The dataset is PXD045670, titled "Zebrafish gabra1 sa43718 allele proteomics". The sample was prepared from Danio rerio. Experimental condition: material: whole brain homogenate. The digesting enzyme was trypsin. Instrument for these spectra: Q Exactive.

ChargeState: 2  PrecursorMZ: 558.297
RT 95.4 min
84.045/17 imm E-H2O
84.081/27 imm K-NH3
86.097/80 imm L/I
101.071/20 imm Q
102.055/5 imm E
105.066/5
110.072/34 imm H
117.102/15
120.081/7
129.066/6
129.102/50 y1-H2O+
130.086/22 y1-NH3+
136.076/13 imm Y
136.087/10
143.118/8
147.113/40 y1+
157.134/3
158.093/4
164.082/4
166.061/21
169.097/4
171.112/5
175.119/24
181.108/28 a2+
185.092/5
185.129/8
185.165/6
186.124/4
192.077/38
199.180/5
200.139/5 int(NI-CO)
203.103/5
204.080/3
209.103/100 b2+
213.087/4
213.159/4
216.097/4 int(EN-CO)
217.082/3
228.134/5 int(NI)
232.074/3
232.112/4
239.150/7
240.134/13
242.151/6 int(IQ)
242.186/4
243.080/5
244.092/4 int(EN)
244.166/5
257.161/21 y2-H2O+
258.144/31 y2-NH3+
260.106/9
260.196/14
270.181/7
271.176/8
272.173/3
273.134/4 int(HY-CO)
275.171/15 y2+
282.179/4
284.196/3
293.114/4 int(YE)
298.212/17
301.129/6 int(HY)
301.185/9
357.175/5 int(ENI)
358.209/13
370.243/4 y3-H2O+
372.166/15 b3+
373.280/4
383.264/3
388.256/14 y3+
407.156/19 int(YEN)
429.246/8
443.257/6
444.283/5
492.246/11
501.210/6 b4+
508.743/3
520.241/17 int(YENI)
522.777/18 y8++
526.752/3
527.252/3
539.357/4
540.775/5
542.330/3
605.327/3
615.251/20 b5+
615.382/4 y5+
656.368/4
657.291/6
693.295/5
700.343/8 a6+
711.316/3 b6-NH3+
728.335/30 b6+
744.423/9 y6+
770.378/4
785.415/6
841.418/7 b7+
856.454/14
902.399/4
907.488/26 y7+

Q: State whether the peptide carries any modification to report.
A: None.

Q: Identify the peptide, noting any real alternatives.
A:
1. AHYENIIQK - 99%
Another precursor seems to contribute: VC(cam)AENIAGPGK/2 at m/z 558.28, with b2+ 260.11, y3+ 301.19, y4+ 358.21, y5+ 429.25, y6+ 542.33, y7+ 656.37, y8+ 785.42, y9+ 856.45